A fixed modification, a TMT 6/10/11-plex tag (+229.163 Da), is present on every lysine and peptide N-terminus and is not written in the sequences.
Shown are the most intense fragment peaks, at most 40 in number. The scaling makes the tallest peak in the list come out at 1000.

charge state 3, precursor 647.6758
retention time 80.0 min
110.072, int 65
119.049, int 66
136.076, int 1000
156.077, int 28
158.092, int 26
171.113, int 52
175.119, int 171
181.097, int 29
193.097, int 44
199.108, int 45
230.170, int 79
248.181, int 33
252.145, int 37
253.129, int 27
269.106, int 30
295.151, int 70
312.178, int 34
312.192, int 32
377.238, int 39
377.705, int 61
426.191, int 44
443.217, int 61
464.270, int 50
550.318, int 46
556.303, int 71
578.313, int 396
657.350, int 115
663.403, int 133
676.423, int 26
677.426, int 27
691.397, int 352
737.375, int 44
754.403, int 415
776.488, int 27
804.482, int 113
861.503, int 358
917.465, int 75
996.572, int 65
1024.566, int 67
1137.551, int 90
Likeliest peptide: FSNLLGYYPTIMHR (99%)
Modified residues: only the fixed ones | Molecular formula: C88[13C]4H138N21[15N]O22S | Theoretical neutral mass: 1940.0181 Da | Precursor mass error: -6.5 ppm | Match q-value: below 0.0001 | Observed mass: 1940.006 Da | Residues the ladder does not order: none
Identified fragments:
110.072, int 65 H immonium
119.049, int 66 n/a
136.076, int 1000 Y immonium
156.077, int 28 n/a
158.092, int 26 y1-NH3
171.113, int 52 int LG
175.119, int 171 y1
181.097, int 29 int PT-H2O
193.097, int 44 n/a
199.108, int 45 int PT
230.170, int 79 whole tag
248.181, int 33 n/a
252.145, int 37 n/a
253.129, int 27 n/a
269.106, int 30 int MH
295.151, int 70 y2-NH3
312.178, int 34 y2
312.192, int 32 int PTI
377.238, int 39 b1
377.705, int 61 y6++
426.191, int 44 y3-NH3
443.217, int 61 y3
464.270, int 50 b2
550.318, int 46 a3
556.303, int 71 y4
578.313, int 396 b3
657.350, int 115 y5
663.403, int 133 a4
676.423, int 26 n/a
677.426, int 27 n/a
691.397, int 352 b4
737.375, int 44 y6-NH3
754.403, int 415 y6
776.488, int 27 a5
804.482, int 113 b5
861.503, int 358 b6
917.465, int 75 y7
996.572, int 65 a7
1024.566, int 67 b7
1137.551, int 90 y9

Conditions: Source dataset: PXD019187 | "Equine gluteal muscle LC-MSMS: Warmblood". Taxon: Equus caballus. Sample details: strain: Warmblood; material: gluteus medius muscle; mixed groups: myofibrillar myopathy and control horses in one TMT10 set; extract: RIPA buffer protein extract, tryptic peptides. The protease used was trypsin. MS instrument: Q Exactive HF.